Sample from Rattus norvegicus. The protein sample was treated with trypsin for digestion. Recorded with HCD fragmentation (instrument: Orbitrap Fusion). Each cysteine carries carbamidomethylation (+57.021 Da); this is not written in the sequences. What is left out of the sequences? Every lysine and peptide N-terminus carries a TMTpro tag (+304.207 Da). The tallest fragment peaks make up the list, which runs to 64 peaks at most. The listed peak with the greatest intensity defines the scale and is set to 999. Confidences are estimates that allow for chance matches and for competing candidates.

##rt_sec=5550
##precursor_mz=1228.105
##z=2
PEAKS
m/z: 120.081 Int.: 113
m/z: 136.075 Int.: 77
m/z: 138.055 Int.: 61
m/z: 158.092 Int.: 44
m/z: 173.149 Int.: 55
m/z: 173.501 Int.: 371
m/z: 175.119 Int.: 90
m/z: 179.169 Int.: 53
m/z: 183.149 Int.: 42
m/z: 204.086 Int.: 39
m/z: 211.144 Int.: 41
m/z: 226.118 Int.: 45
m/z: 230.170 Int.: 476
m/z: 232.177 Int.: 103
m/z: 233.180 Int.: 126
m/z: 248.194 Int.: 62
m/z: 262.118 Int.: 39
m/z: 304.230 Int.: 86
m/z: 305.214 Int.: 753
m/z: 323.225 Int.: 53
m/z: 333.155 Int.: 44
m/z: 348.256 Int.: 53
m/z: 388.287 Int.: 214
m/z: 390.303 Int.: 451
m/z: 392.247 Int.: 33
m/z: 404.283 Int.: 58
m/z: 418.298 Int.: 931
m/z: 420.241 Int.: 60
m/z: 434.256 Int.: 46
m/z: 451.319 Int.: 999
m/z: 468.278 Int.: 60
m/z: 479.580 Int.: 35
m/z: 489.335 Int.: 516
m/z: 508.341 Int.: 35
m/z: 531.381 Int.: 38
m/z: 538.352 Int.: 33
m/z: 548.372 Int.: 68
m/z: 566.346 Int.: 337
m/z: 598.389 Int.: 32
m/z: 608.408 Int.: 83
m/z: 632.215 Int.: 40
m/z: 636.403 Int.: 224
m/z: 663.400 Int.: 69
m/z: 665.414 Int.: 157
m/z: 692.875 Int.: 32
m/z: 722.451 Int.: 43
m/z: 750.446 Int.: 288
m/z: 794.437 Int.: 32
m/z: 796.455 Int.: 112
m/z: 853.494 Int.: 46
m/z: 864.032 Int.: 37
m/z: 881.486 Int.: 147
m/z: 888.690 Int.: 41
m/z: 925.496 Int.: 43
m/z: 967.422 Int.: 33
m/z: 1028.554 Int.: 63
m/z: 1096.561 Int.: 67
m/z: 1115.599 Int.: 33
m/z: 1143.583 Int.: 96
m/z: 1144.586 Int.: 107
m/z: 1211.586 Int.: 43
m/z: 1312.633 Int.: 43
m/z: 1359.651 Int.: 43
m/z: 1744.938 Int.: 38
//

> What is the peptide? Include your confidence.
IAFNMFDTDGNEMVDK, probability 99%

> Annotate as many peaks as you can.
imm. F	120.081
internal FN	262.118
intact tag	305.214
internal AFN	333.155
a1	390.303
b1	418.298
y1	451.319
b2	489.335
y2	566.346
a3	608.408
b3	636.403
y3	665.414
a4	722.451
b4	750.446
y4	796.455
a5	853.494
b5	881.486
y5	925.496
b6	1028.554
y7	1096.561
b7	1143.583
b7 isotope	1144.586
y8	1211.586
y9	1312.633
b9	1359.651

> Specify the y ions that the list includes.
y1, y2, y3, y4, y5, y7, y8 and y9.

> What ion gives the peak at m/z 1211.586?
The signal at m/z 1211.586 is annotated y8: the last 8 residues (DGNEMVDK), charge 1+.